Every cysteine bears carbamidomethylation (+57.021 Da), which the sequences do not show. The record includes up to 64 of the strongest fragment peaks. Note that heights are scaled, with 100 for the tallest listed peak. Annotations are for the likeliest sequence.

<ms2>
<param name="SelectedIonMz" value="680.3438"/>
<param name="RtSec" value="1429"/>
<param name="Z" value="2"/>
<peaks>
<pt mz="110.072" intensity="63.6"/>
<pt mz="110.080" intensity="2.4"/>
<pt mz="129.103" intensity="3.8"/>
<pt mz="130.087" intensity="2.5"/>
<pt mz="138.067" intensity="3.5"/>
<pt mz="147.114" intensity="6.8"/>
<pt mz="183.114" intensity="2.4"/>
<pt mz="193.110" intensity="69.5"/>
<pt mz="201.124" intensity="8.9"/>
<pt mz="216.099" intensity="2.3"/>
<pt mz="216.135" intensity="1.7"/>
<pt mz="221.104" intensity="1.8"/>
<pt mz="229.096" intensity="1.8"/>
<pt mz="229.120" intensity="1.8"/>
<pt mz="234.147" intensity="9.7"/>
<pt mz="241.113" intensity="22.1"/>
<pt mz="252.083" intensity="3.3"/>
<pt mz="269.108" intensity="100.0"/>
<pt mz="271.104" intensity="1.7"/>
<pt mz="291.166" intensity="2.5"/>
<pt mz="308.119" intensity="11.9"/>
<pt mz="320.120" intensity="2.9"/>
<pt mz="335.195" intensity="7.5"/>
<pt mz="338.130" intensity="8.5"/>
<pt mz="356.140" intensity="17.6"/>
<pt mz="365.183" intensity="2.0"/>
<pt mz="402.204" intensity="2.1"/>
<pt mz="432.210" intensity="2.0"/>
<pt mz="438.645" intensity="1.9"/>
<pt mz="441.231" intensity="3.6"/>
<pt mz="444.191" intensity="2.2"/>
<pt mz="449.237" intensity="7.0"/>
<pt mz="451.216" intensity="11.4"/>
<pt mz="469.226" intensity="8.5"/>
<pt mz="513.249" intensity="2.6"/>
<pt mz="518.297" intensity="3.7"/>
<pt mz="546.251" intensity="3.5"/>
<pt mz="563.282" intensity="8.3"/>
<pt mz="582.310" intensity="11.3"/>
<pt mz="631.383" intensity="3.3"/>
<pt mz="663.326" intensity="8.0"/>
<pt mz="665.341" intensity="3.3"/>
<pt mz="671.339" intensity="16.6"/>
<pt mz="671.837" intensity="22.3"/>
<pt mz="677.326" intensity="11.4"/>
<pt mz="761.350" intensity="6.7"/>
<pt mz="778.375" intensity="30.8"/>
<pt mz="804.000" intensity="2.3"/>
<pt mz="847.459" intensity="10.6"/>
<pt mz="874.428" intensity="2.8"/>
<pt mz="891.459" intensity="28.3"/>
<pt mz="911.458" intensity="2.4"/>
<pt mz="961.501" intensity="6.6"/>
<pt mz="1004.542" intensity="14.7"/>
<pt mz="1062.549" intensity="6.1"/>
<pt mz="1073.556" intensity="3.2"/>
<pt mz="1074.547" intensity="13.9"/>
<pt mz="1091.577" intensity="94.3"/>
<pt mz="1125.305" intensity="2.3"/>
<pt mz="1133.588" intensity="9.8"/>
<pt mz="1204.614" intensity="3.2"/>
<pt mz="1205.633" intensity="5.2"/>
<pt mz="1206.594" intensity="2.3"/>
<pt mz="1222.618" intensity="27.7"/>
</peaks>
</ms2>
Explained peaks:
ion	m/z
y1+ +K	147.114
y2+ +S	234.147
y3+ +T	335.195
y4+ +N	449.237
y5+ +N	563.282
y6+ +N	677.326
y7+ +T	778.375
y8+ +L	891.459
y9+ +I	1004.542
y10+ +S	1091.577
y11+ +M	1222.618
b2+ +HM	269.108
b3+ +S	356.140
b4+ +I	469.226
b5+ +L	582.310
b9++	513.249
y1-H2O+	129.103
y1-NH3+	130.087
y2-H2O+	216.135
y4-NH3+	432.210
y5-NH3+	546.251
y7-NH3+	761.350
y8-NH3+	874.428
y10-H2O+	1073.556
y10-NH3+	1074.547
y11-H2O+	1204.614
b3-H2O+	338.130
b4-H2O+	451.216
a2+	241.113
a4+	441.231
p-H2O++	671.339
int(SI-H2O)	183.114
int(SI)	201.124
int(TN)	216.099
int(NN)	229.096
int(TNNN)	444.191
Imm-H	110.072
p-H2O++ isotope	671.837
Interpretation: HMSILTNNNTSK [99%]
PTMs: none
Monoisotopic mass: 1358.6612 Da
Backbone bonds with an ion: 11 of 11
From protein: Putative methyltransferase NSUN7 (NSUN7, Q8NE18)
Species: Homo sapiens
Measured neutral mass: 1358.673 Da
Residues the ladder does not order: none

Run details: Taxonomy: Homo sapiens. The spectra were recorded with HCD fragmentation.